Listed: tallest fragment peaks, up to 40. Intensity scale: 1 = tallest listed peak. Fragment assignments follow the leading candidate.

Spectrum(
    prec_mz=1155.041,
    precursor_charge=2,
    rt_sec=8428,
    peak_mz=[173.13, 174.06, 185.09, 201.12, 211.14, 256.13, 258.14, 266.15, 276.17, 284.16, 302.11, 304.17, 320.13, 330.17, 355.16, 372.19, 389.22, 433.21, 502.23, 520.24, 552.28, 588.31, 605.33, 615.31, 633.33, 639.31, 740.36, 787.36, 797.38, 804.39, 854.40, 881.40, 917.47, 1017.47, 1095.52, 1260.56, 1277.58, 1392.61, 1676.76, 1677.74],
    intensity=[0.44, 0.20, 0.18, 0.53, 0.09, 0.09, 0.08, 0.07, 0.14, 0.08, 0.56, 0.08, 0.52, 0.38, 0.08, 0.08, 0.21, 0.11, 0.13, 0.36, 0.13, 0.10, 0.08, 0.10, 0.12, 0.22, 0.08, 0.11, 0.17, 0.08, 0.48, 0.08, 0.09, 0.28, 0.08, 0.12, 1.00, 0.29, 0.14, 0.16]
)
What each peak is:
y3 +NQK	389.22
y4 +Y	552.28
y5 +S	639.31
y6 +T	740.36
y7 +G	797.38
y8 +G	854.40
y9 +Y	1017.47
y11 +PY	1277.58
y12 +D	1392.61
y15 +GNI	1676.76
b2 +SL	201.12
b3 +E	330.17
b4 +W[Trp->Kynurenin]	520.24
b5 +I	633.33
b7 +GN	804.39
b8 +I	917.47
y2-NH3	258.14
y3-NH3	372.19
y11-NH3	1260.56
b4-H2O	502.23
b5-H2O	615.31
b7-NH3	787.36
a2	173.13
a5	605.33
int(W[Trp->Kynurenin]I-CO)	276.17
int(EW[Trp->Kynurenin]-H2O)	302.11
int(W[Trp->Kynurenin]I)	304.17
int(EW[Trp->Kynurenin])	320.13
int(LEW[Trp->Kynurenin])	433.21
Candidate: SLEW[Trp->Kynurenin]IGNIDPYYGGTSYNQK
Match confidence: 0.90
Mods: oxidation to kynurenine on W4
Intensity explained: 85%
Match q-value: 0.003
Precursor neutral mass: 2308.067 Da

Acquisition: Peptides were generated by digestion with trypsin. Fragmentation was carried out by HCD, with Q Exactive HF as the instrument.